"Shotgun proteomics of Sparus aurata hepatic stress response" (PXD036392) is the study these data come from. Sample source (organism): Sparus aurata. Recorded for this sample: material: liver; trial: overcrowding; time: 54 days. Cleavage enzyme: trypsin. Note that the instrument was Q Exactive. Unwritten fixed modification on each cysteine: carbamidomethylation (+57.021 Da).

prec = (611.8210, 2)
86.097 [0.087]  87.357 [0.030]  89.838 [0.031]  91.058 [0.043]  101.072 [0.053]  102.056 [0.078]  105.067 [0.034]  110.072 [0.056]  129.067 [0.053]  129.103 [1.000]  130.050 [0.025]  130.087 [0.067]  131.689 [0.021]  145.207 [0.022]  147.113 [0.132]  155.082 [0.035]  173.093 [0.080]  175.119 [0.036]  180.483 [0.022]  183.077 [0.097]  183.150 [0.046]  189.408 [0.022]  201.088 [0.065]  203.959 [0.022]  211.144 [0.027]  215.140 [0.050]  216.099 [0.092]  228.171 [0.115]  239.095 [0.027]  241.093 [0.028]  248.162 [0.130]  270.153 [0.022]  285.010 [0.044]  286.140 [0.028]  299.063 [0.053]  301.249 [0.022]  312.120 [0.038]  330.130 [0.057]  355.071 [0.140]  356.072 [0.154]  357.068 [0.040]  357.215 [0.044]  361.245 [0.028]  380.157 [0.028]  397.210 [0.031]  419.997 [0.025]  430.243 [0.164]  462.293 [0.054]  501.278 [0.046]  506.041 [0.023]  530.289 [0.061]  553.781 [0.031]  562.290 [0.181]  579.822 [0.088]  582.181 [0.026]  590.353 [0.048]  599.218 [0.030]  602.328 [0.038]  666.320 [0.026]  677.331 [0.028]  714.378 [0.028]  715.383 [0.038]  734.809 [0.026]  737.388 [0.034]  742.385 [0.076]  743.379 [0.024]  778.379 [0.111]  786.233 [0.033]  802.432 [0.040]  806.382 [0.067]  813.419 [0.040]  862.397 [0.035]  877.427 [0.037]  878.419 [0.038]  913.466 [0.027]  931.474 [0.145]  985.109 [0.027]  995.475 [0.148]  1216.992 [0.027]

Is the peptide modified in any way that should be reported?
Yes, this peptide has oxidation on M5.

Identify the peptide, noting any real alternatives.
VKEEM[Oxidation]QTLTK (99%)

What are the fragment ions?
129.103 (y1-H2O), 562.290 (y9^2), 995.475 (y8), 931.474 (y8-CH4SO), 147.113 (y1), 248.162 (y2), 228.171 (b2), 579.822 (p-CH4SO^2), 86.097 (immonium L/I), 102.056 (immonium E), 130.087 (y1-NH3), 530.289 (y9-CH4SO^2), 462.293 (y4), 101.072 (immonium Q), 590.353 (y5), 357.215 (b3), 802.432 (y7-CH4SO), 862.397 (b7), 737.388 (y6), 553.781 (y9-NH3^2), 361.245 (y3), 211.144 (b2-NH3)

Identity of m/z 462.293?
mz=462.293; ion=y4; description=the last 4 residues (TLTK), charge 1+

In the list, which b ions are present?
b2, b3 and b7.